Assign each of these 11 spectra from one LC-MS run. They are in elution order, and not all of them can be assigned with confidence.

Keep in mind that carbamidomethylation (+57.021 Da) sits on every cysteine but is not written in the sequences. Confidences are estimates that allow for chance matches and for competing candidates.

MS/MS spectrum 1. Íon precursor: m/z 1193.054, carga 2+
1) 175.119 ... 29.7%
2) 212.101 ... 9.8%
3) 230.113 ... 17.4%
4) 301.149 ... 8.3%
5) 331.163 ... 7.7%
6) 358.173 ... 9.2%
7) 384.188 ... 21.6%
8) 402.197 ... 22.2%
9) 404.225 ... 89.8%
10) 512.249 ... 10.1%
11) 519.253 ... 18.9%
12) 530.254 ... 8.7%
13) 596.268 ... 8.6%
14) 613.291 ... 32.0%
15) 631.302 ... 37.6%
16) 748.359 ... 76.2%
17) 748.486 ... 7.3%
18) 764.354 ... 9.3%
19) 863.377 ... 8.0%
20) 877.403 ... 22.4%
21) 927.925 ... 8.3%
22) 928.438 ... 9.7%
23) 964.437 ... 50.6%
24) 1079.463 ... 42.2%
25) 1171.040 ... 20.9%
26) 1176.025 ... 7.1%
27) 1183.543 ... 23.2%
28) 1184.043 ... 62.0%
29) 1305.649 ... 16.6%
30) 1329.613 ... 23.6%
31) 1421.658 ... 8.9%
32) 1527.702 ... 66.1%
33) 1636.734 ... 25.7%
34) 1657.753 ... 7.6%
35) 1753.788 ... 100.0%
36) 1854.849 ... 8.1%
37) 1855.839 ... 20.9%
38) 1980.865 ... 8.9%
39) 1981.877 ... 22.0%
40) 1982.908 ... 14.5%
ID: TAQTQTPEPTHLDTDTQDTQR via the M+1 peak [secure, 98%]
Mods: none
Elemental formula: C96H154N30O41
Order not fixed by the main ion series: T1-Q3, P7-E8, P9-T10, H11-L12, T16-Q17, T19-Q20
Peak annotations: 1753.788 [y15]; 404.225 [y3]; 748.359 [y6]; 1527.702 [y13]; 1184.043 [precursor-NH3^2+]; 964.437 [y8]; 1079.463 [y9]; 631.302 [b6]; 613.291 [b6-H2O]; 175.119 [y1]; 1636.734 [b15]; 1329.613 [y11]; 1183.543 [precursor-H2O^2+]; 877.403 [y15^2+]; 402.197 [b4]; 1981.877 [b18 iso1]; 384.188 [b4-H2O]; 1855.839 [y16 iso1]; 519.253 [y4]; 230.113 [int QT]; 1305.649 [b12]; 1982.908 [y17]; 512.249 [b5-H2O]; 212.101 [int QT-H2O]; 764.354 [y13^2+]; 358.173 [int QTQ]; 1980.865 [b18]; 530.254 [b5]; 301.149 [b3]; 927.925 [y16^2+]; 1854.849 [y16]; 863.377 [y7]; 331.163 [int TQT]

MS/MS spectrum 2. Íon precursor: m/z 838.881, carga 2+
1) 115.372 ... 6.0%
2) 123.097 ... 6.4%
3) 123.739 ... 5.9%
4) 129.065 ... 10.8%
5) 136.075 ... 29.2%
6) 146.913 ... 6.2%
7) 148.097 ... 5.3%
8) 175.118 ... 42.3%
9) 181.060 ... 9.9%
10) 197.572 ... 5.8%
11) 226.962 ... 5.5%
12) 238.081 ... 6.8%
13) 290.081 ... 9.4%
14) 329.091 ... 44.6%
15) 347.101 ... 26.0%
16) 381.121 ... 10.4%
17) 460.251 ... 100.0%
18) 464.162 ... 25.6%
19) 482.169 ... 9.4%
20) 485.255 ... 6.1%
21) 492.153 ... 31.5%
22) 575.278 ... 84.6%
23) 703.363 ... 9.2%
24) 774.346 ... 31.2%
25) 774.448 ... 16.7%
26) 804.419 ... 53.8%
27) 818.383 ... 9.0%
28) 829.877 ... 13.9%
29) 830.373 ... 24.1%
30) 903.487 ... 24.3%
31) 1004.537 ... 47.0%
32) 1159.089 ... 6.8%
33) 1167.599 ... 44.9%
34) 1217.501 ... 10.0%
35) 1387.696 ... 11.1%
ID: ECGYYTVTKN(+0.98)GVER [secure, 99%]
Mods: deamidation on N10
Elemental formula: C71H109N19O26S
Order not fixed by the main ion series: E1-C2, T8-K9, G11-E13
Peak annotations: 460.251 [y4]; 575.278 [y5]; 804.419 [y7]; 1004.537 [y9]; 1167.599 [y10]; 329.091 [b3-H2O]; 175.118 [y1]; 492.153 [b4-H2O]; 136.075 [Imm-Y]; 347.101 [b3]; 903.487 [y8]; 830.373 [precursor-NH3^2+]; 829.877 [precursor-H2O^2+]; 1387.696 [y12]; 381.121 [int CGY]; 290.081 [b2]

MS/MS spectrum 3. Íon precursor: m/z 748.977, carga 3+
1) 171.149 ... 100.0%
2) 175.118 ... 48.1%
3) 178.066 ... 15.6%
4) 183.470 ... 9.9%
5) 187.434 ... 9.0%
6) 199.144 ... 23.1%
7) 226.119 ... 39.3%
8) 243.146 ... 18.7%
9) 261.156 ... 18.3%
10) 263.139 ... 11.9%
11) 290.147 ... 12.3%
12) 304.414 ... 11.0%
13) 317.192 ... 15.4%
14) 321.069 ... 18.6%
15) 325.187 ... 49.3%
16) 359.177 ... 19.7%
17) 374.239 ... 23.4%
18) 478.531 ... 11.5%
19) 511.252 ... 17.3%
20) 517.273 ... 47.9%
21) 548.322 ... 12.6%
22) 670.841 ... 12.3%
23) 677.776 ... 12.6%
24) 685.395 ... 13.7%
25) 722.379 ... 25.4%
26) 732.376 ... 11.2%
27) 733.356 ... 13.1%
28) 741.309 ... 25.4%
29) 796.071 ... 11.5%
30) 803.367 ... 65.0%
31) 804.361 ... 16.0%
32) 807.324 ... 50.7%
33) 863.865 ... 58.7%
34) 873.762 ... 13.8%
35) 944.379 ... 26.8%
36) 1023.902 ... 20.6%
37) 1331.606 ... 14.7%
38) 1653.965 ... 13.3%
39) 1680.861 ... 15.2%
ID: VVCCLGSDGSQQEGNDAEAAR plus a sodium ion in place of a proton (+21.982 Da), site not determined [uncertain, 40%]
Peak annotations: 171.149 [a2]; 803.367 [y8]; 863.865 [y17^2+]; 807.324 [y16^2+]; 175.118 [y1]; 517.273 [y5]; 199.144 [b2]; 1023.902 [y19^2+]; 359.177 [b3]; 321.069 [int CC]; 317.192 [y3]; 677.776 [y13^2+]

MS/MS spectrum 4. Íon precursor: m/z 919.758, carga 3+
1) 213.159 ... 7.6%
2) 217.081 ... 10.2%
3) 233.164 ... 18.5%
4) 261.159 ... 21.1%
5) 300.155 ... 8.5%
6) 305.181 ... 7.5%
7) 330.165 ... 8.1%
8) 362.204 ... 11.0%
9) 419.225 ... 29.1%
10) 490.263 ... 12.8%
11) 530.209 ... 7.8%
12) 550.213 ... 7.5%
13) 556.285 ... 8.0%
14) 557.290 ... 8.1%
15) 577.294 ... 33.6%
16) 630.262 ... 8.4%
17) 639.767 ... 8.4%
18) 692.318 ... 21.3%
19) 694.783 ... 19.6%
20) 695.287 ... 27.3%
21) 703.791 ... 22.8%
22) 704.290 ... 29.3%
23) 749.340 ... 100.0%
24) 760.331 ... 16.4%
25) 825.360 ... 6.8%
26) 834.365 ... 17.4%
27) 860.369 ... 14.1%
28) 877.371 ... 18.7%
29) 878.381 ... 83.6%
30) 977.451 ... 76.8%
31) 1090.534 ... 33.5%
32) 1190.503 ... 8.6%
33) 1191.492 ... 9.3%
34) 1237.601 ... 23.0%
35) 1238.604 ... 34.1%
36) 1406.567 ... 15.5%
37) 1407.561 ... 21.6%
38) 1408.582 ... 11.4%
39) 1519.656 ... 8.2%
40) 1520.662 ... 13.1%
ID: LADCSSKDPSESEIFIVEGDSAGGSAK via the M+1 peak [secure, 99%]
Mods: only the fixed ones
Elemental formula: C114H182N30O47S
Order not fixed by the main ion series: L1-D3, C4-D8, P9-E11, S12-E13, S25-K27
Peak annotations: 749.340 [y9]; 878.381 [y10]; 977.451 [y11]; 1238.604 [y13 iso1]; 577.294 [y7]; 1090.534 [y12]; 704.290 [b13^2+ iso1]; 419.225 [y5]; 695.287 [b13-H2O^2+ iso1]; 1237.601 [y13]; 703.791 [b13^2+]; 1407.561 [b13 iso1]; 692.318 [y8]; 261.159 [int IF]; 694.783 [b13-H2O^2+]; 877.371 [b8]; 233.164 [int IF-CO]; 760.331 [b14^2+]; 1406.567 [b13]; 860.369 [y10-H2O]; 1520.662 [b14 iso1]; 490.263 [y6]; 362.204 [y4]; 217.081 [int SE]; 1190.503 [b11]; 300.155 [b3]; 630.262 [b12-H2O^2+]; 1519.656 [b14]; 330.165 [int SEI]; 530.209 [int PSESE]; 213.159 [int IV]; 305.181 [y3]; 825.360 [b15-NH3^2+]

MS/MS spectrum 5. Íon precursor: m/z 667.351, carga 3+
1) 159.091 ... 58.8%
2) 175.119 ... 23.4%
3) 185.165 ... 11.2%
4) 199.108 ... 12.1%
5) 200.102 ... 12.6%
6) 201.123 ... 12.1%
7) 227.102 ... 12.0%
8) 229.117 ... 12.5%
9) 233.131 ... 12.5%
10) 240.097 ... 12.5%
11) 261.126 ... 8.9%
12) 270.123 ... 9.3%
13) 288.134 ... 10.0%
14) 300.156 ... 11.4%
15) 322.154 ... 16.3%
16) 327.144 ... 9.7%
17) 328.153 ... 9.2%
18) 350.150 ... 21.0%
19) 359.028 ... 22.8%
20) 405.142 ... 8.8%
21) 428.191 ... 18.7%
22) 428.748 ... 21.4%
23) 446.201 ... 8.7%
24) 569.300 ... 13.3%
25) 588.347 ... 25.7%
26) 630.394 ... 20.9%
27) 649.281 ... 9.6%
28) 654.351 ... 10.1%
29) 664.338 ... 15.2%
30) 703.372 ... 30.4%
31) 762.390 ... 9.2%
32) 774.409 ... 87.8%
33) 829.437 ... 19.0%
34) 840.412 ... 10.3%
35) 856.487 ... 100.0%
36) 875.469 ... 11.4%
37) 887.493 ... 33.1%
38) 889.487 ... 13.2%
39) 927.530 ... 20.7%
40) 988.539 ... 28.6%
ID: AQQQLAM(+15.99)EQVPETLAAVR via the M+1 peak [favoured, 75%]
Peak annotations: 856.487 [y8]; 175.119 [y1]; 428.748 [y8^2+]; 630.394 [y6]; 569.300 [b5]; 200.102 [b2]; 405.142 [int M(+15.99)EQ]

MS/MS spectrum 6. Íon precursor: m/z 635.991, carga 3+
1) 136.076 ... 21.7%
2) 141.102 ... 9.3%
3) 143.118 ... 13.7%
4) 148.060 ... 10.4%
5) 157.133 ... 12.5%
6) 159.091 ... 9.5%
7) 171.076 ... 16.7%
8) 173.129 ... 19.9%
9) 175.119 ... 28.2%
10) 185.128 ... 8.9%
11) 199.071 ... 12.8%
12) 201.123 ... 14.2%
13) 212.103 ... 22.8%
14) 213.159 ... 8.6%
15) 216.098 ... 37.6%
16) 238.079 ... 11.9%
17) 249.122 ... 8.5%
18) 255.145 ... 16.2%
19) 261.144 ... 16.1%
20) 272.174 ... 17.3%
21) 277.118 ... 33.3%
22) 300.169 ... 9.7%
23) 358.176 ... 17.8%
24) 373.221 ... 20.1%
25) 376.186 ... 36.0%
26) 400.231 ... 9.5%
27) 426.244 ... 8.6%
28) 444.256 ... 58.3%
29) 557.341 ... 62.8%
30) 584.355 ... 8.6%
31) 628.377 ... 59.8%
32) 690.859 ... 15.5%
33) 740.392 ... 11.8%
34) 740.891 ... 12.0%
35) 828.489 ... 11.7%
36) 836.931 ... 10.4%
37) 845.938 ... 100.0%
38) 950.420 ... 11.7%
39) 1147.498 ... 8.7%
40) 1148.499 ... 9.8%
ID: TNPNVNLSSESLALATPR with a sodium ion in place of a proton (+21.982 Da) (unlocalised) [probable, 90%]
Peak annotations: 845.938 [y16^2+]; 557.341 [y5]; 628.377 [y6]; 444.256 [y4]; 216.098 [b2]; 175.119 [y1]; 212.103 [int NP]; 373.221 [y3]; 173.129 [int LS-CO]; 272.174 [y2]; 255.145 [y2-NH3]; 690.859 [y13^2+]; 201.123 [int LS]; 199.071 [b2-NH3]; 157.133 [int LA-CO]; 740.891 [y14^2+ iso1]; 740.392 [y14^2+]; 828.489 [y8]; 836.931 [y16-H2O^2+]; 1148.499 [b11-H2O iso1]; 185.128 [int LA]; 1147.498 [b11-H2O]; 426.244 [y4-H2O]

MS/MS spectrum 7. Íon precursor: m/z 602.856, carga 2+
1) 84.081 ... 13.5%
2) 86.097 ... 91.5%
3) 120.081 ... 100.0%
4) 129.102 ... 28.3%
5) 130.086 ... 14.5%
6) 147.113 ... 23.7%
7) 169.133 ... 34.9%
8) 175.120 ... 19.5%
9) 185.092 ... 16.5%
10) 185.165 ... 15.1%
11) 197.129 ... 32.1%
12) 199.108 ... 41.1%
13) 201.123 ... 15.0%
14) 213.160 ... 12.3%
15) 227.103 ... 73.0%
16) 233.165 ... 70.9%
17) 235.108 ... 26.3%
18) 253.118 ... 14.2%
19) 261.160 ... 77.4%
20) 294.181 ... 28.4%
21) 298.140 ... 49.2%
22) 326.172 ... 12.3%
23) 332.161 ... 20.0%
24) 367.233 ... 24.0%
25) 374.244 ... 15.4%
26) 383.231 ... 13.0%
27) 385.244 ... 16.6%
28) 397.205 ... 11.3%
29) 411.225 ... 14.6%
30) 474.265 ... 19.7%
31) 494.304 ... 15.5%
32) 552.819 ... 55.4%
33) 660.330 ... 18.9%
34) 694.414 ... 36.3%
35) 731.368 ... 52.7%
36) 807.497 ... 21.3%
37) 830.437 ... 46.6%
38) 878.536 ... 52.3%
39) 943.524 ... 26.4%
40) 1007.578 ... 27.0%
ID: VPEAITVTVFK via the M+1 peak [secure, 99%]
Mods: none
Elemental formula: C57H94N12O16
Order not fixed by the main ion series: T6-V9
Peak annotations: 120.081 [Imm-F]; 86.097 [Imm-L/I]; 227.103 [int PE]; 552.819 [y10^2+]; 878.536 [y8]; 298.140 [int PEA]; 199.108 [int PE-CO]; 694.414 [y6]; 169.133 [a2]; 197.129 [b2]; 294.181 [y2]; 129.102 [y1-H2O]; 1007.578 [y9]; 147.113 [y1]; 807.497 [y7]; 385.244 [int AITV]; 201.123 [int TV]; 411.225 [int PEAI]; 130.086 [y1-NH3]; 84.081 [Imm-K-NH3]; 326.172 [b3]; 397.205 [b4]

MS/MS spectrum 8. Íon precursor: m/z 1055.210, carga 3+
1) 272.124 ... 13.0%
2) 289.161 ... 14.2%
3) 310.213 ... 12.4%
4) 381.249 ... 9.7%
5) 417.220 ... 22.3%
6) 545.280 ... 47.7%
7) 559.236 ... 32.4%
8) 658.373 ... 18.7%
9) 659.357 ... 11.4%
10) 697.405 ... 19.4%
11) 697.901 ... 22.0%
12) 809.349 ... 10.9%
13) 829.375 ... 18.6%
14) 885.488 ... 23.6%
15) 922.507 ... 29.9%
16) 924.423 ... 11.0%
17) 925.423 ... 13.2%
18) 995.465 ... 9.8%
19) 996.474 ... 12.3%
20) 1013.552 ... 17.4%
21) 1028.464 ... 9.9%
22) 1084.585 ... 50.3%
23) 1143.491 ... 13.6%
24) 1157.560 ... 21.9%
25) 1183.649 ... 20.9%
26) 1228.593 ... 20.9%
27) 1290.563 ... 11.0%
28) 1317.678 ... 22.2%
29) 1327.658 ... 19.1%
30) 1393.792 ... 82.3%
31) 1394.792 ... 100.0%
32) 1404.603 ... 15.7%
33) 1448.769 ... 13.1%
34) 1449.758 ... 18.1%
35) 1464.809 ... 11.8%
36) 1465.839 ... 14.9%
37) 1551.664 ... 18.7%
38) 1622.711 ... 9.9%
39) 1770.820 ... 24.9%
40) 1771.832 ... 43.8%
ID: NNTIRNN(+0.98)GTGIAVGDEAAPLIANNLIQQNR via the M+1 peak [uncertain, 45%] / NN(+0.98)TIRNNGTGIAVGDEAAPLIANNLIQQNR via the M+1 peak [outside chance, 15%] / N(+0.98)NTIRNNGTGIAVGDEAAPLIANNLIQQNR via the M+1 peak [outside chance, 15%] / NNTIRN(+0.98)NGTGIAVGDEAAPLIANNLIQQNR via the M+1 peak [outside chance, 10%]
Peak annotations under the best match: 1394.792 [y12 iso1]; 1393.792 [y12]; 545.280 [y4]; 885.488 [y7]; 417.220 [y3]; 697.901 [y12^2+ iso1]; 1183.649 [y10]; 697.405 [y12^2+]; 658.373 [y5]; 289.161 [y2]; 925.423 [b19-NH3^2+]; 272.124 [int VGD]; 1464.809 [y13]

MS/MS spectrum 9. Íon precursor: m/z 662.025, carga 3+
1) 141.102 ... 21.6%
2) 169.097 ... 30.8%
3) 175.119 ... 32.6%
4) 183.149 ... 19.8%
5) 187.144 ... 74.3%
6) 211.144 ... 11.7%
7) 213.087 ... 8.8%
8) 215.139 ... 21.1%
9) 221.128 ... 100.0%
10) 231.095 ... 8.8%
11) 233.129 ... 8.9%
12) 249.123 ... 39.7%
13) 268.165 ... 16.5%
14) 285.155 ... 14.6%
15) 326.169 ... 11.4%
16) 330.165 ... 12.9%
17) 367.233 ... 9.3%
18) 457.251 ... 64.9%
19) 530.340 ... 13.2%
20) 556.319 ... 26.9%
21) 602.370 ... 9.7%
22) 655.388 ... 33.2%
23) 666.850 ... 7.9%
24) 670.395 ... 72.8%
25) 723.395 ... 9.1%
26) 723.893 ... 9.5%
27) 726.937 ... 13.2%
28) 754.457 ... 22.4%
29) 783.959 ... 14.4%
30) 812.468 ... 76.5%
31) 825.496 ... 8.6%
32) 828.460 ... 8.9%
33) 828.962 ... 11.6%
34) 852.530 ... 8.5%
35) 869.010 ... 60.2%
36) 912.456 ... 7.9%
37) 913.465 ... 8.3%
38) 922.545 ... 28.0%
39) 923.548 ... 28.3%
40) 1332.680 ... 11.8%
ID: LASETLDVTMPAVVVPQGR via the M+1 peak [probable, 90%]
Mods: none
Elemental formula: C86H147N23O28S
Order not fixed by the main ion series: L1-M10, P16-G18
Peak annotations: 457.251 [y4]; 655.388 [y6]; 175.119 [y1]; 923.548 [y9 iso1]; 922.545 [y9]; 556.319 [y5]; 754.457 [y7]; 268.165 [int PAV]; 330.165 [int TLD]; 367.233 [int PAVV]; 825.496 [y8]

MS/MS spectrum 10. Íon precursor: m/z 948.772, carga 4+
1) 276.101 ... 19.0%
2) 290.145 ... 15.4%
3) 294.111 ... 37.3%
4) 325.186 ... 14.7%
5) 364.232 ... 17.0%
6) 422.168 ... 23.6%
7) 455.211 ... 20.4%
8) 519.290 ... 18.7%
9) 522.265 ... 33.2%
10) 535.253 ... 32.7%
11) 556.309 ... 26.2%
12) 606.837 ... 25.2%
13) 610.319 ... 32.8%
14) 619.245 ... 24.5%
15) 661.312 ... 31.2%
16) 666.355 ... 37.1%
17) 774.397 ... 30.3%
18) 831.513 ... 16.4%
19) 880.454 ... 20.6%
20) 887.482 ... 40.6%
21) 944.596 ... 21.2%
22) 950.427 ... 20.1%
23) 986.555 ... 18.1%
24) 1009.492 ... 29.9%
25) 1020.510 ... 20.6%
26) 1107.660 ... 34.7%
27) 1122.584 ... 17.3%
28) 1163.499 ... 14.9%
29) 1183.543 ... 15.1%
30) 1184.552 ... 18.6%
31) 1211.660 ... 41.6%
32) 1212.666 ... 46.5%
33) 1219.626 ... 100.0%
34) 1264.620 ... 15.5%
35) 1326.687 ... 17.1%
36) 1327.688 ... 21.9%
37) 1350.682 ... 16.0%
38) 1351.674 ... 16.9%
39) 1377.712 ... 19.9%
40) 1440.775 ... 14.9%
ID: LHLIPSGILYPQTECIIGSGTVIDPQVLIEELDR via the M+3 peak [probable, 85%]
Mods: only the fixed ones
Elemental formula: C170H278N42O53S
Order not fixed by the main ion series: L1-L3, I4-I8, P11-I23, P25-Q26, E30-L32, D33-R34
Peak annotations: 1212.666 [y10 iso1]; 1211.660 [y10]; 887.482 [y7]; 1107.660 [b10]; 661.312 [y5]; 774.397 [y6]; 1327.688 [y11 iso1]; 944.596 [b9]; 986.555 [y8]; 1326.687 [y11]; 364.232 [b3]; 831.513 [b8]; 290.145 [y2]; 325.186 [int PQV]

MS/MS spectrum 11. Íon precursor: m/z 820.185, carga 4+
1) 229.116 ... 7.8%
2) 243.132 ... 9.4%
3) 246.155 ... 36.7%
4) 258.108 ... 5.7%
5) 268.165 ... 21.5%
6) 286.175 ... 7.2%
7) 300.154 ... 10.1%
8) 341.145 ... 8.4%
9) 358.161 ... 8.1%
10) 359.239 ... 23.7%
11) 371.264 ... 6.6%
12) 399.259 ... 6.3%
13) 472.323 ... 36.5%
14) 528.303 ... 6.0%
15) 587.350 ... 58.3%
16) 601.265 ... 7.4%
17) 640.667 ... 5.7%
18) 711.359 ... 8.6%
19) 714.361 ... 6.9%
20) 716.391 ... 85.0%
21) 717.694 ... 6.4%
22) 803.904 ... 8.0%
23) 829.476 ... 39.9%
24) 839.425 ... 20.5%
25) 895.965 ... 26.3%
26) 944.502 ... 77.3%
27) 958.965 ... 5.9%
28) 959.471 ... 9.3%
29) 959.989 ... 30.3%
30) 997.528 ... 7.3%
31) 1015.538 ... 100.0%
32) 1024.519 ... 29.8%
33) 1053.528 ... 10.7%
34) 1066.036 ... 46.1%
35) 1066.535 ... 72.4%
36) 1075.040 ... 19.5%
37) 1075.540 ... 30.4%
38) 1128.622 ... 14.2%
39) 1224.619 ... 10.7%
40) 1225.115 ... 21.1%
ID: LTALEADKIQQEHEALQETIADLEDILAR via the M+1 peak [secure, 99%]
Mods: none
Elemental formula: C141H234N38O51
Order not fixed by the main ion series: L1-A3, A6-D7, K8-E14, A28-R29
Peak annotations: 1015.538 [y9]; 716.391 [y6]; 944.502 [y8]; 1066.535 [b19-NH3^2+]; 587.350 [y5]; 1066.036 [b19-H2O^2+]; 829.476 [y7]; 246.155 [y2]; 472.323 [y4]; 1075.540 [b19^2+ iso1]; 959.989 [b17^2+]; 1024.519 [b18^2+]; 895.965 [b16^2+]; 359.239 [y3]; 268.165 [b3-H2O]; 1225.115 [b22^2+ iso1]; 839.425 [b15^2+]; 1075.040 [b19^2+]; 1128.622 [y10]; 1224.619 [b22^2+]; 300.154 [int IAD]; 243.132 [int LE]; 358.161 [int DLE]; 803.904 [b14^2+]; 229.116 [int DL]; 997.528 [y9-H2O]; 286.175 [b3]; 714.361 [b7]; 371.264 [a4]; 399.259 [b4]; 528.303 [b5]; 258.108 [int QE]

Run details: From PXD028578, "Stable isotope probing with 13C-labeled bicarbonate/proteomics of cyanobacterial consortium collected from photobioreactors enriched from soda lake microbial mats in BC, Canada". Stable isotope probing with 13C-bicarbonate combined with metaproteomics was used to follow carbon transfer from the cyanobacterium Candidatus Phormidium alkaliphilum to heterotrophic members of an alkaliphilic soda-lake consortium. Cultures from a stirred photobioreactor received 2% 13C bicarbonate under a 16:8 h light:dark cycle. Samples were taken initially and at the end of each day and night over two days. Conditions of this sample: organism: cyanobacterial consortium (Candidatus Phormidium alkaliphilum with heterotrophic bacteria); material: cell pellet; treatment: 13C-bicarbonate (2% 13C); setting: stirred photobioreactor, 16:8 h light:dark. Digestion protease: trypsin. Instrument and fragmentation method: Q Exactive, HCD.